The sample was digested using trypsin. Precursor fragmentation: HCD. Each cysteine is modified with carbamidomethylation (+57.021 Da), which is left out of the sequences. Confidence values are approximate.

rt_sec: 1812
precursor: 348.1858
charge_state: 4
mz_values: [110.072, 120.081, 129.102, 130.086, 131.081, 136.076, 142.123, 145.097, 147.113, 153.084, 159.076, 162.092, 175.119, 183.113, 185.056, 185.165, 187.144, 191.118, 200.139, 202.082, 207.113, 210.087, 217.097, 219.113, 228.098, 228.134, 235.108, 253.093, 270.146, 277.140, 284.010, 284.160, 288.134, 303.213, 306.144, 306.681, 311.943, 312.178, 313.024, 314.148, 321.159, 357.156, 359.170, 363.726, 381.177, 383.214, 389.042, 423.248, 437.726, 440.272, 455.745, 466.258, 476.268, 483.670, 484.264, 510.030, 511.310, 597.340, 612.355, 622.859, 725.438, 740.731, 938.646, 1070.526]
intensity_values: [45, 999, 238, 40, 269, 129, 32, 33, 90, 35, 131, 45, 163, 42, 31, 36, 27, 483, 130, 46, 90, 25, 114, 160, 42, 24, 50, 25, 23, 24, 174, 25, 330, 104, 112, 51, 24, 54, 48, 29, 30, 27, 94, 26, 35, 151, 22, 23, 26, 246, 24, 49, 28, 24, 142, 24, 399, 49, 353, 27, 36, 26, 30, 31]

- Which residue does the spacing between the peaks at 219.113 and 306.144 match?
  Peak-to-peak difference 87.031; matches serine (S), residue mass 87.032.

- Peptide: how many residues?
  Its length is 13 residues.

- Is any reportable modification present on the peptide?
  No modifications to list.

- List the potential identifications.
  {"AFSASSNLTAHRK": "99%"}

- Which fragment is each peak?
  147.113 is y(1), 303.213 is y(2), 440.272 is y(3), 511.310 is y(4), 612.355 is y(5), 306.681 is y(5)++, 725.438 is y(6), 219.113 is b(2), 306.144 is b(3), 129.102 is y(1)-H2O, 130.086 is y(1)-NH3, 423.248 is y(3)-NH3, 288.134 is b(3)-H2O, 359.170 is b(4)-H2O, 191.118 is a(2), 131.081 is int. SA-CO, 159.076 is int. SA, 200.139 is int. NL-CO, 202.082 is int. SN, 207.113 is int. FS-CO, 217.097 is int. FS-H2O, 228.134 is int. NL, 235.108 is int. FS, 110.072 is imm(H), 120.081 is imm(F)

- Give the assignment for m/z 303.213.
  The annotation at m/z 303.213 is y(2), which stands for the last 2 residues (RK), charge 1+.

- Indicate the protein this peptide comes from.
  Zinc finger protein 317 (ZNF317, Q96PQ6), residues 454 to 466.

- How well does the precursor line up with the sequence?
  With a calculated m/z of 348.1863, the error comes to -1.4 ppm.

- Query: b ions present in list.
  b2 and b3.